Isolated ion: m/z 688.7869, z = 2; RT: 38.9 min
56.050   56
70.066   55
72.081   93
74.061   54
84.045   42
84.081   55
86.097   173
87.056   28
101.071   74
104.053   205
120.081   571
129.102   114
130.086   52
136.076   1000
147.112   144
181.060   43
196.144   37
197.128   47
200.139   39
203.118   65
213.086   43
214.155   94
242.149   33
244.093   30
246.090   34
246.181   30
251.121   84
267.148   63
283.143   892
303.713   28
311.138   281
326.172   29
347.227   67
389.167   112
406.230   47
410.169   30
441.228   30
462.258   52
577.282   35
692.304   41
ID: YFMNEDDDTVK
Probability correct: 99%
Chemical formula: C59H85N13O23S
Theoretical neutral mass: 1375.5602 Da
Mass error: -0.7 ppm
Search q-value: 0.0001
Measured neutral mass: 1375.559 Da
Order not shown by the fragments: Y1-F2, M3-E5
Peak labels: immonium V = 72.081, immonium T = 74.061, immonium E-H2O = 84.045, immonium K-NH3 = 84.081, immonium N = 87.056, immonium M = 104.053, immonium F = 120.081, y1-H2O = 129.102, y1-NH3 = 130.086, immonium Y = 136.076, y1 = 147.112, internal NE = 244.093, internal MN = 246.090, y2 = 246.181, a2 = 283.143, b2 = 311.138, y3 = 347.227, y4 = 462.258, y5 = 577.282, y6 = 692.304

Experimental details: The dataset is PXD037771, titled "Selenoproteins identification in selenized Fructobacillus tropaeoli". The material is from Fructobacillus tropaeoli. Protease: trypsin. The spectra come from Q Exactive HF, and fragmentation was by HCD.